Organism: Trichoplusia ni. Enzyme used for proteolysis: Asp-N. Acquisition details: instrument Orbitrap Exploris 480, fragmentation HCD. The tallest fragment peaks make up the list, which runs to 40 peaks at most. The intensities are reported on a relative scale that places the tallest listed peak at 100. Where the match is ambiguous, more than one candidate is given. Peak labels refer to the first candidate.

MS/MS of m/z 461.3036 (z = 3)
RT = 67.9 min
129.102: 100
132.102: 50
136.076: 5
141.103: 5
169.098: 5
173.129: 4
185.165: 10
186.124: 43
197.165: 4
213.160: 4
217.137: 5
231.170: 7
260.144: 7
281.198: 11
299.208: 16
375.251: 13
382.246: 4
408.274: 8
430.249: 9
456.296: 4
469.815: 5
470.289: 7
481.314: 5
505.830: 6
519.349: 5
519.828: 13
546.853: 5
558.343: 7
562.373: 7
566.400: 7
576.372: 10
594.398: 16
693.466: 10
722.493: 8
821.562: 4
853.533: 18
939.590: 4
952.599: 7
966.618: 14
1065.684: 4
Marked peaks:
132.102: y1 +L
231.170: y2 +V
186.124: b2 +GK
299.208: b3 +I
430.249: b4 +M
558.343: b5 +K
939.590: b9
470.289: b9++
519.828: b10++ +V
576.372: b11++ +L
213.160: y2-H2O
169.098: b2-NH3
281.198: b3-H2O
141.103: b3-H2O++
382.246: int PGKV
481.314: int PGKVV
594.398: int PGKVVL
Best candidate: GKIMKPGKVVLVL
Reliability: secure
Formula: C65H120N16O14S
Theoretical neutral mass: 1380.8891 Da
Error: -0.1 ppm
Bonds covered: 8 of 12
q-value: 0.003
Measured neutral mass: 1380.889 Da